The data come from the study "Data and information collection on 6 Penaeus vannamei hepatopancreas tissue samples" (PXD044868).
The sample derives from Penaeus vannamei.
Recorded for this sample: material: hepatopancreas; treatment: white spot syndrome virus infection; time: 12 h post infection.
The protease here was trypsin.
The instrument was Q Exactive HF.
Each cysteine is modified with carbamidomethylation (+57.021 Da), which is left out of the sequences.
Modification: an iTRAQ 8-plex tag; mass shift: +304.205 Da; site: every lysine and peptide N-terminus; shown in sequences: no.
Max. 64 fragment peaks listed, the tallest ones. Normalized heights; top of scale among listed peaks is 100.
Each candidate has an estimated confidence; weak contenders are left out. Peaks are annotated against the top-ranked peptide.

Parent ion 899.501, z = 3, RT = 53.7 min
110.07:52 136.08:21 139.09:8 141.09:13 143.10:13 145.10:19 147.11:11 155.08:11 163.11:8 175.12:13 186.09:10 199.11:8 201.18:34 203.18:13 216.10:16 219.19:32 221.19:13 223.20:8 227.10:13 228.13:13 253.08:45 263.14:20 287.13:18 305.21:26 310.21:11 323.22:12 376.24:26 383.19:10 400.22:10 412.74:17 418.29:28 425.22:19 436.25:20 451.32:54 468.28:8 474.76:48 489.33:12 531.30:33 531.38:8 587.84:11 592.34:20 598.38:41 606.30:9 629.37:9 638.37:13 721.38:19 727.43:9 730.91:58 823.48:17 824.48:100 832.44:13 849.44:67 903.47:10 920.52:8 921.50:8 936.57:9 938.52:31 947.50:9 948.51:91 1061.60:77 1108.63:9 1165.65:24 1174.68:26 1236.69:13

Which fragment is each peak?
y1 +K	451.32
y2 +F	598.38
y3 +E	727.43
y4 +P	824.48
y4 2+	412.74
y5 +N	938.52
y7 +GL	1108.63
y8 +G	1165.65
y9 +A	1236.69
b1 +M	436.25
b3 +GV	592.34
b4 +E	721.38
b5 +Q	849.44
b6 +V	948.51
b7 +I	1061.60
b8 +I	1174.68
y5-H2O	920.52
y5-NH3	921.50
int(NA)	186.09
int(PE-CO)	199.11
int(TN)	216.10
int(PE)	227.10
int(QV)	228.13
int(TNA)	287.13
int(ITNA)	400.22

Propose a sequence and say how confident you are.
* MGVEQVIITNAAGGLNPEFK [0.99]

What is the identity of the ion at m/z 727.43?
The ion observed at m/z 727.43 is y3. It represents the last 3 residues (EFK), charge 1+.